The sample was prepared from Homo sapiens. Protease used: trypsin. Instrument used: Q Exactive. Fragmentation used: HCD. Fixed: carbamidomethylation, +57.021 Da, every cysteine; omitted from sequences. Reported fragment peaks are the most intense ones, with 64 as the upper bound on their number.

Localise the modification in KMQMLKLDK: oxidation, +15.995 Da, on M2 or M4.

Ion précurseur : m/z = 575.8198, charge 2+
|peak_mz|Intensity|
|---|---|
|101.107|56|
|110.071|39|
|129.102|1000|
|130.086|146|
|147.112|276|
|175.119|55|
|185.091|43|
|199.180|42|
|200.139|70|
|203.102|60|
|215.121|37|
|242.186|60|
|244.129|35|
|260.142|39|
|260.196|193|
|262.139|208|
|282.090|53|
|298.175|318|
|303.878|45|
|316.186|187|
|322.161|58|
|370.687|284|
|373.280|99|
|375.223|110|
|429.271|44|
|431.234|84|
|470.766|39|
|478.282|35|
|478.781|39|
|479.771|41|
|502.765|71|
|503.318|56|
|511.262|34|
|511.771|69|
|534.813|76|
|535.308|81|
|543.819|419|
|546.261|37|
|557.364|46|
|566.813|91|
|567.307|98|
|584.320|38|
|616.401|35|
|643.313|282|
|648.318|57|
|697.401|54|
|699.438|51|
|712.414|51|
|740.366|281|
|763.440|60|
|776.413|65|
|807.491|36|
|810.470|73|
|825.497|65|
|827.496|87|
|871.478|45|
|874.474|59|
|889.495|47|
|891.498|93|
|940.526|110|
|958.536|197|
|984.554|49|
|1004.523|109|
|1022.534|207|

The modification is on M4: KMQM(ox)LKLDK. The modification must be on M4, not on M2, to fit b2 at 260.142, y6 at 763.440 and y7 at 891.498.

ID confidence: 99%
Peak labels: 147.112 [y1]; 262.139 [y2]; 375.223 [y3]; 503.318 [y4]; 616.401 [y5]; 763.440 [y6]; 891.498 [y7]; 1022.534 [y8]; 511.771 [y8++]; 260.142 [b2]; 648.318 [b5]; 776.413 [b6]; 889.495 [b7]; 1004.523 [b8]; 502.765 [b8++]; 129.102 [y1-H2O]; 130.086 [y1-NH3]; 244.129 [y2-H2O]; 699.438 [y6-CH4SO]; 827.496 [y7-CH4SO]; 874.474 [y7-NH3]; 958.536 [y8-CH4SO]; 479.771 [y8-CH4SO++]; 584.320 [b5-CH4SO]; 712.414 [b6-CH4SO]; 825.497 [b7-CH4SO]; 940.526 [b8-CH4SO]; 101.107 [a1]; 543.819 [precursor-CH4SO++]; 566.813 [precursor-H2O++]; 567.307 [precursor-NH3++]
Probable co-eluting peptide: AKIQDKEGIPPDQQR/3 at m/z 574.98, with 175.119 [y1]; 200.139 [b2]; 431.234 [y3]; 546.261 [y4]; 643.313 [y5]; 740.366 [y6]